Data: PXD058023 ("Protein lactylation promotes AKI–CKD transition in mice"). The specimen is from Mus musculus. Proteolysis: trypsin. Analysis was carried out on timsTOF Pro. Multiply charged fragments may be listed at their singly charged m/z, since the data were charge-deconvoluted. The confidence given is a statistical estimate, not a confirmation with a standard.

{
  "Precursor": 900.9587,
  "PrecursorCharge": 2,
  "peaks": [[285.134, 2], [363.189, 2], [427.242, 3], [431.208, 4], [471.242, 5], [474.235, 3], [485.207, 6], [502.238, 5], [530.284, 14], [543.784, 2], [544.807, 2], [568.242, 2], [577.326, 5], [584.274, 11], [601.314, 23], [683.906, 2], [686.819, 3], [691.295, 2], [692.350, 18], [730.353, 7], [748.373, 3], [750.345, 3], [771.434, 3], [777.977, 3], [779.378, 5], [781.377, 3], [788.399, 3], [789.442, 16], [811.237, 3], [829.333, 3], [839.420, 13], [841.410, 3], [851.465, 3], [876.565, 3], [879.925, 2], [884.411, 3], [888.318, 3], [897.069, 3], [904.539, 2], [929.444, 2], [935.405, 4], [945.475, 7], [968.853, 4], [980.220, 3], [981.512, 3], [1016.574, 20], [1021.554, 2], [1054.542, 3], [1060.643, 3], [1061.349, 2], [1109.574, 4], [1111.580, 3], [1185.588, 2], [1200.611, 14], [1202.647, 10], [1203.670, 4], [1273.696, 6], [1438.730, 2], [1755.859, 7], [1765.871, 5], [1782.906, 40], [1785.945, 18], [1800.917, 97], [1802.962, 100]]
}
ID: QLMEVFK[+86.0368]FDTISEK (prob. 0.90)
Modifications: hydroxyisobutyrylation on K7; Theoretical neutral mass: 1799.9015 Da; Explained intensity: 34%; Backbone bonds with an ion: 7 of 13; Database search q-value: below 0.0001; Order taken from the database: Q1-E4, T10-I11, S12-K14
Assigned peaks:
363.189	y3
485.207	b4-NH3
502.238	b4
577.326	y5
584.274	b5-NH3
692.350	y6
730.353	b6-H2O
748.373	b6
839.420	y7
945.475	b7-NH3
1109.574	b8
1200.611	y9
1438.730	b11
1800.917	precursor